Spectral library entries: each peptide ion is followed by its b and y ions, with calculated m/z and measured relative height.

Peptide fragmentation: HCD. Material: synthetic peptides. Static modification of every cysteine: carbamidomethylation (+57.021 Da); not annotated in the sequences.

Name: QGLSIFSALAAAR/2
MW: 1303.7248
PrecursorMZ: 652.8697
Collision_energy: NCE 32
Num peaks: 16
175.119 60 y1
186.087 150 b2
246.156 20 y2
299.171 190 b3
317.193 50 y3
386.203 40 b4
388.230 90 y4
501.314 90 y5
572.352 110 y6
659.383 440 y7
806.452 999 y8
919.536 270 y9
988.546 20 b10
1006.568 539 y10
1119.652 110 y11
1176.674 80 y12

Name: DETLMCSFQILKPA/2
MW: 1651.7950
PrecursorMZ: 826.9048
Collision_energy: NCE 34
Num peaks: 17
187.108 999 y2
245.077 290 b2
315.203 360 y3
346.124 320 b3
428.287 40 y4
459.209 120 b4
541.371 20 y5
590.249 50 b5
669.429 20 y6
750.280 20 b6
903.530 30 y8
984.380 20 b8
1063.560 70 y9
1112.439 20 b9
1194.601 60 y10
1225.523 20 b10
1307.685 20 y11

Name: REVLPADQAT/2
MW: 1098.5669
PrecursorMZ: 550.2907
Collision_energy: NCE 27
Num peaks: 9
120.066 340 y1
191.103 460 y2
319.161 130 y3
391.214 909 b7²⁺
455.243 969 b8²⁺
490.762 859 b9²⁺
781.420 829 b7
909.479 999 b8
980.516 220 b9

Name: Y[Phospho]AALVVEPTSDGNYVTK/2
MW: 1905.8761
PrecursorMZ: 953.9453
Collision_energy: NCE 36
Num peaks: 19
147.113 30 y1
248.160 110 y2
315.074 919 b2
347.229 50 y3
386.111 999 b3
499.195 200 b4
510.292 80 y4
541.262 30 y10²⁺
598.264 130 b5
624.335 30 y5
681.357 170 y6
697.332 10 b6
796.384 50 y7
883.416 70 y8
984.463 30 y9
1081.516 420 y10
1210.559 110 y11
1309.627 110 y12
1408.695 50 y13

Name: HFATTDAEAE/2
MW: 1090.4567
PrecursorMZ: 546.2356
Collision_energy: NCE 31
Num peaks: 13
148.060 919 y1
219.098 999 y2
285.135 260 b2
337.151 40 b6²⁺
356.172 100 b3
372.669 130 b7²⁺
437.190 90 b8²⁺
457.219 120 b4
558.267 100 b5
673.294 629 b6
744.331 709 b7
873.374 999 b8
944.411 210 b9

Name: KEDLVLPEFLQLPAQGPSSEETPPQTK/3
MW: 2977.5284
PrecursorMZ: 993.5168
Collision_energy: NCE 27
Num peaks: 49
147.113 20 y1
248.160 50 y2
258.145 20 b2
373.172 30 b3
462.755 10 b8²⁺
473.272 80 y4
486.256 50 b4
536.290 70 b9²⁺
570.325 859 y5
585.324 330 b5
592.832 80 b10²⁺
600.791 200 y11²⁺
629.302 110 y12²⁺
656.861 140 b11²⁺
671.372 150 y6
693.331 90 y13²⁺
698.408 759 b6
713.403 140 b12²⁺
728.849 30 y14²⁺
761.929 20 b13²⁺
777.376 999 y15²⁺
795.461 20 b7
800.415 70 y7
833.918 240 y16²⁺
861.477 20 b15²⁺
889.988 60 b16²⁺
897.947 20 y17²⁺
924.504 110 b8
929.457 60 y8
954.489 20 y18²⁺
1016.490 70 y9
1025.546 30 b19²⁺
1071.572 170 b9
1103.521 20 y10
1141.071 150 y21²⁺
1184.656 150 b10
1197.613 40 y22²⁺
1200.574 320 y11
1205.113 20 b22²⁺
1257.596 480 y12
1312.715 260 b11
1385.654 80 y13
1425.799 470 b12
1456.691 50 y14
1553.744 589 y15
1593.889 40 b14
1666.828 40 y16
1721.947 40 b15
1778.969 20 b16

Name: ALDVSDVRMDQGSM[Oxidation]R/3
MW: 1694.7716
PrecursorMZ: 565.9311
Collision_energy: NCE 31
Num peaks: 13
175.119 30 y1
185.128 190 b2
300.155 240 b3
399.224 10 b4
466.208 10 y4
498.721 20 y8²⁺
548.255 300 y9²⁺
594.266 60 y5
605.769 80 y10²⁺
649.285 430 y11²⁺
698.819 310 y12²⁺
756.333 999 y13²⁺
812.875 30 y14²⁺

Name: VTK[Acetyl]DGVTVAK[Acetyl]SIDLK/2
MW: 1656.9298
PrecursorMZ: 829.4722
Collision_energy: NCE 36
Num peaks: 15
147.113 350 y1
201.123 280 b2
260.197 509 y2
371.229 110 b3
375.224 380 y3
486.256 440 b4
488.308 230 y4
543.277 100 b5
575.340 689 y5
745.445 440 y6
816.483 679 y7
915.551 380 y8
1016.599 999 y9
1172.688 330 y11
1287.715 420 y12

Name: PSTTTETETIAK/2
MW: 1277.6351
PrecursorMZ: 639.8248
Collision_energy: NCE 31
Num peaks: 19
147.113 599 y1
185.092 859 b2
218.150 390 y2
286.140 250 b3
331.234 100 y3
387.187 70 b4
432.282 210 y4
497.259 50 y9²⁺
561.324 110 y5
591.298 999 y11²⁺
617.278 80 b6
662.372 320 y6
791.415 440 y7
892.462 829 y8
948.416 490 b9
993.510 669 y9
1094.558 909 y10
1132.537 80 b11
1181.590 999 y11

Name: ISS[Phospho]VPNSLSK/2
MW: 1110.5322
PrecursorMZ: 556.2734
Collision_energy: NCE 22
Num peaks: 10
147.113 30 y1
201.123 220 b2
234.145 60 y2
323.182 150 y6²⁺
368.122 70 b3
499.731 70 y9²⁺
645.357 999 y6
744.425 100 y7
911.423 300 y8
998.455 290 y9

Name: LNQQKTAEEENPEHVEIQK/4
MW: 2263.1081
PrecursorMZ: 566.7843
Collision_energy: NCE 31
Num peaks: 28
147.113 450 y1
275.171 180 y2
306.677 40 b5²⁺
327.178 50 y8³⁺
377.216 150 y6²⁺
388.255 160 y3
392.719 50 b7²⁺
490.264 849 y8²⁺
517.298 230 y4
547.285 509 y9²⁺
583.280 60 b15³⁺
594.295 70 y15³⁺
611.807 440 y10²⁺
616.366 210 y5
663.989 100 b17³⁺
676.328 669 y11²⁺
679.668 70 y17³⁺
706.675 110 b18³⁺
713.394 110 b6
717.682 160 y18³⁺
740.849 999 y12²⁺
753.425 330 y6
776.368 789 y13²⁺
784.431 100 b7
826.892 400 y14²⁺
882.468 100 y7
979.521 559 y8
1093.564 90 y9

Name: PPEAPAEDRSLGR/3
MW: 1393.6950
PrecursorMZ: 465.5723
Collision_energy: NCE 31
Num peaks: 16
175.119 20 y1
195.113 10 b2
294.682 60 y5²⁺
324.155 20 b3
352.196 130 y6²⁺
395.193 30 b4
432.257 30 y4
452.236 10 y8²⁺
492.245 20 b5
500.762 190 y9²⁺
536.281 350 y10²⁺
563.282 10 b6
588.358 20 y5
600.802 280 y11²⁺
649.328 999 y12²⁺
692.325 20 b7

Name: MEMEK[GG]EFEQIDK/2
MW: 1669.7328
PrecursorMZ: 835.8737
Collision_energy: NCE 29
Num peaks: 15
147.113 250 y1
261.090 999 b2
262.140 430 y2
375.224 170 y3
392.131 200 b3
521.173 140 b4
632.325 210 y5
640.312 140 y9²⁺
705.832 320 y10²⁺
779.393 569 y6
908.436 729 y7
1150.574 430 y8
1168.465 120 b8
1279.616 260 y9
1410.657 290 y10

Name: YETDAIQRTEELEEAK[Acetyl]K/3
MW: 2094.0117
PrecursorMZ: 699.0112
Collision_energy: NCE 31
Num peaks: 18
147.113 60 y1
293.113 250 b2
317.218 130 y2
388.255 70 y3
394.161 20 b3
517.298 70 y4
637.833 60 y10²⁺
646.341 70 y5
701.862 140 y11²⁺
758.404 150 y12²⁺
759.425 60 y6
793.923 310 y13²⁺
851.436 240 y14²⁺
888.467 40 y7
901.960 999 y15²⁺
966.481 240 y16²⁺
1118.558 10 y9
1402.717 30 y11